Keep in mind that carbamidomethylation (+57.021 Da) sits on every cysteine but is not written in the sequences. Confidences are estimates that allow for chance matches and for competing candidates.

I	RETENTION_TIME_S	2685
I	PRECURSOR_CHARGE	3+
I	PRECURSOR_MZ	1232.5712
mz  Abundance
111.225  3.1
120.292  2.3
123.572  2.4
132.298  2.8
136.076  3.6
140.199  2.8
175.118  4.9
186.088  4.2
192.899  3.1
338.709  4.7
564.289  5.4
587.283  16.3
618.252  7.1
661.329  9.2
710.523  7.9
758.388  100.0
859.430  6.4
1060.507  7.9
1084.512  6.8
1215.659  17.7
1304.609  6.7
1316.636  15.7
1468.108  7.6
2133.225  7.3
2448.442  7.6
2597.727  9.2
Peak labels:
175.118  y1+
661.329  y5+
758.388  y6+
859.430  y7+
1060.507  y9+
1316.636  y12+
186.088  b2+
618.252  int. PGNAYD
136.076  Y immonium
Sequence: GQPGNAYDGAGQPSAAYLSMSQGAVANANSTPPPYER with an M+1 precursor
Certainty: 0.60
Also possible: another sequence or form - 0.40
Precursor neutral mass: 3694.692 Da (M+1 peak)

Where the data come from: Sample from Homo sapiens. The protein sample was treated with trypsin for digestion. Fragmentation was carried out by HCD.